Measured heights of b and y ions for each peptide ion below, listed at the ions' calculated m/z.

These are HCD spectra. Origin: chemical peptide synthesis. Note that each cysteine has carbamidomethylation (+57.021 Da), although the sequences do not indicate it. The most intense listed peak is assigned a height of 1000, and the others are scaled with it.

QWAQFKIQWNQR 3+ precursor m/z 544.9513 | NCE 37
175.1190 | 293 (y1)
302.1535 | 18 (y4 2+)
303.1775 | 112 (y2)
315.1452 | 43 (b2)
386.1823 | 77 (b3)
417.2205 | 314 (y3)
486.7723 | 139 (y7 2+)
514.2408 | 13 (b4)
560.3065 | 117 (y8 2+)
603.2997 | 790 (y4)
624.3358 | 18 (y9 2+)
659.8544 | 85 (y10 2+)
731.3583 | 1000 (y5)
789.4042 | 21 (b6)
844.4424 | 814 (y6)
972.5374 | 216 (y7)
1119.6058 | 146 (y8)

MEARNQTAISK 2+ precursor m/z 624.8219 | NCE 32
147.1128 | 372 (y1)
234.1448 | 1000 (y2)
261.0904 | 85 (b2)
332.1275 | 17 (b3)
347.2289 | 187 (y3)
365.6687 | 31 (b6 2+)
416.1925 | 156 (b7 2+)
418.2660 | 81 (y4)
451.7111 | 146 (b8 2+)
488.2286 | 34 (b4)
494.7803 | 468 (y9 2+)
508.2531 | 22 (b9 2+)
551.7691 | 41 (b10 2+)
559.3016 | 31 (y10 2+)
602.2715 | 24 (b5)
647.3723 | 9 (y6)
730.3301 | 71 (b6)
761.4152 | 23 (y7)
831.3777 | 113 (b7)
902.4149 | 607 (b8)
917.5163 | 7 (y8)
1015.4990 | 586 (b9)
1102.5310 | 170 (b10)
1117.5961 | 16 (y10)

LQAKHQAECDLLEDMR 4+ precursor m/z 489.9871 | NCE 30
175.1190 | 134 (y1)
242.1499 | 182 (b2)
306.1594 | 715 (y2)
313.1870 | 18 (b3)
332.1602 | 58 (y5 2+)
389.2219 | 12 (b7 2+)
394.5171 | 16 (b10 3+)
421.1864 | 207 (y3)
453.7432 | 83 (b8 2+)
526.2310 | 37 (y8 2+)
533.7585 | 93 (b9 2+)
550.2289 | 694 (y4)
578.3409 | 14 (b5)
591.2720 | 1000 (b10 2+)
647.8141 | 227 (b11 2+)
663.3130 | 360 (y5)
706.3995 | 21 (b6)
776.3971 | 14 (y6)
777.4366 | 14 (b7)
906.4792 | 18 (b8)

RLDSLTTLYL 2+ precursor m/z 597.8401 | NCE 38
132.1019 | 142 (y1)
270.1924 | 21 (b2)
293.1714 | 10 (b5 2+)
295.1652 | 484 (y2)
343.6952 | 14 (b6 2+)
385.2194 | 407 (b3)
472.2514 | 266 (b4)
585.3355 | 232 (b5)
686.3832 | 177 (b6)
787.4308 | 1000 (b7)
810.4608 | 8 (y7)
900.5149 | 705 (b8)
1063.5782 | 98 (b9)

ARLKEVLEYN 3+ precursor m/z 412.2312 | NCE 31
133.0608 | 1000 (y1)
228.1455 | 67 (b2)
296.1241 | 70 (y2)
299.6872 | 91 (b5 2+)
341.2296 | 83 (b3)
349.2214 | 267 (b6 2+)
405.7634 | 159 (b7 2+)
469.3245 | 124 (b4)
470.2847 | 123 (b8 2+)
598.3671 | 354 (b5)
697.4355 | 253 (b6)
810.5196 | 124 (b7)
939.5622 | 146 (b8)

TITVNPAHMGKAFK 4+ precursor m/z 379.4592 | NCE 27
147.1128 | 224 (y1)
183.1128 | 50 (y3 2+)
215.1390 | 278 (b2)
273.4829 | 12 (y7 3+)
294.1812 | 56 (y2)
316.1867 | 88 (b3)
329.5128 | 136 (y9 3+)
341.1913 | 20 (y6 2+)
365.2183 | 77 (y3)
409.7207 | 349 (y7 2+)
434.2325 | 14 (y12 3+)
445.2393 | 206 (y8 2+)
493.7657 | 924 (y9 2+)
529.2980 | 56 (b5)
550.3348 | 159 (y5)
550.7871 | 1000 (y10 2+)
600.3214 | 152 (y11 2+)
650.8452 | 39 (y12 2+)
681.3752 | 267 (y6)
818.4341 | 279 (y7)
889.4713 | 92 (y8)
986.5240 | 57 (y9)

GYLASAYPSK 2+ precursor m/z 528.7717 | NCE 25
147.1128 | 18 (y1)
221.0921 | 544 (b2)
234.1448 | 22 (y2)
326.6687 | 8 (y6 2+)
331.1976 | 362 (y3)
334.1761 | 445 (b3)
362.1872 | 2 (y7 2+)
405.2133 | 91 (b4)
418.7292 | 132 (y8 2+)
492.2453 | 25 (b5)
494.2609 | 135 (y4)
500.2609 | 13 (y9 2+)
563.2824 | 24 (b6)
565.2980 | 134 (y5)
652.3301 | 718 (y6)
723.3672 | 1000 (y7)
726.3457 | 16 (b7)
836.4512 | 475 (y8)
910.4305 | 2 (b9)